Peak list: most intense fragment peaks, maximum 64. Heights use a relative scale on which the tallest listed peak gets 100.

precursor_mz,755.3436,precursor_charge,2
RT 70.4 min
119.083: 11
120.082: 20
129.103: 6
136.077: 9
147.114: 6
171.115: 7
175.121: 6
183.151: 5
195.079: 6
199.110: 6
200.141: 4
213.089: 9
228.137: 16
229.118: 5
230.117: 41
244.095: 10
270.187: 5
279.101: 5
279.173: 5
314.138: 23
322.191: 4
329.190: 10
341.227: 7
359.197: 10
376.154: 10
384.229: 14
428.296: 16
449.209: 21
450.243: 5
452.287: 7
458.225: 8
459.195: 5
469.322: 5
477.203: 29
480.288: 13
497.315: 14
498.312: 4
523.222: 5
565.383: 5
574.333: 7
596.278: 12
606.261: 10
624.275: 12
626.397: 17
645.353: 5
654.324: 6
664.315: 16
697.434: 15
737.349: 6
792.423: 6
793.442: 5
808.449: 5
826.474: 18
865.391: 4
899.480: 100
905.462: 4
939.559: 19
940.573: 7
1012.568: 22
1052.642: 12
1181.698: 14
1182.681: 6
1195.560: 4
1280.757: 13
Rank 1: DQASEEIWNDFR
Estimated confidence: low
Also possible: none close
Neutral mass: 1508.673 Da
Peak identities: 120.082 -> Imm-F, 175.121 -> y1, 244.095 -> b2, 322.191 -> y2, 737.349 -> y5, 1195.560 -> y9

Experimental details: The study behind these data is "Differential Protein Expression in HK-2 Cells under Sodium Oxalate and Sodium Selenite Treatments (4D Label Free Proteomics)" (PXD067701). The sample was obtained from Homo sapiens. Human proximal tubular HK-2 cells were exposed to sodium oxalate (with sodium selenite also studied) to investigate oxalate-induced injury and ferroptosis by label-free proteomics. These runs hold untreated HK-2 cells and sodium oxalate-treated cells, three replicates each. Sample details: strain: HK-2; material: cells. Digest: trypsin. Data were collected with HCD fragmentation on Q Exactive.